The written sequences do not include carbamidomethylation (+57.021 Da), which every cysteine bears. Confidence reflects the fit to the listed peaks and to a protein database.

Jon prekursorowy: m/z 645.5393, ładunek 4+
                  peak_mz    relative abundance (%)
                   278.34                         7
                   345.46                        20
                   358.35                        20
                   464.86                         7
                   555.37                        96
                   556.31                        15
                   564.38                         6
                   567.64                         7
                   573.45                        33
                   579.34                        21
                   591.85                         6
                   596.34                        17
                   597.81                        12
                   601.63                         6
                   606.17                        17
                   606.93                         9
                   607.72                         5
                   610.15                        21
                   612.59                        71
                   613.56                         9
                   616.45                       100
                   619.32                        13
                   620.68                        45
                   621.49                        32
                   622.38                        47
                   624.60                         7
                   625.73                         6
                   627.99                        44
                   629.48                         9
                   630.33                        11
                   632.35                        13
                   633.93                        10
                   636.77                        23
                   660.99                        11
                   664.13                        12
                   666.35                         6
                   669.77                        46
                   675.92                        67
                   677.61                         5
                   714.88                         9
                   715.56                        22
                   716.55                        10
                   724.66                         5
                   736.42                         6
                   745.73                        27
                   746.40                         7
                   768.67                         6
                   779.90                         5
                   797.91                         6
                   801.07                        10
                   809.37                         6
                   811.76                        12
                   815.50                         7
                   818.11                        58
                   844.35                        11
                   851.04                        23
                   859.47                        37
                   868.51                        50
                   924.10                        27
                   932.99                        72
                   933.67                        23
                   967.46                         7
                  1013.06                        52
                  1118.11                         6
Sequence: CNESLCHS(ph)PKIEVTECPIPTK, probability 0.60 or CNES(ph)LCHSPKIEVTECPIPTK, probability 0.30
Source protein: Structural maintenance of chromosomes flexible hinge domain-containing protein 1 (Smchd1, Q6P5D8)
Residues: 1968-1988
Marked peaks, assuming the first: {"y5++": 278.34, "y3": 345.46, "y6++": 358.35, "y5": 555.37, "y5 iso1": 556.31, "y15+++": 606.17, "b15+++": 622.38, "b16+++": 675.92, "y6": 715.56, "y6 iso1": 716.55, "b6-H2O": 746.40, "b12++": 768.67, "b13++": 818.11, "y7": 844.35, "b14-H2O++ or y15-H3PO4++": 859.47, "b14++": 868.51, "b15-H2O++": 924.10, "b15++": 932.99, "b16++": 1013.06}

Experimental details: The sample is from Mus musculus. Sample details: material: secondary neurospheres (neural stem cells). The protease used was trypsin. Note that the instrument was LTQ Orbitrap. Fragment tolerance: 0.5 m/z.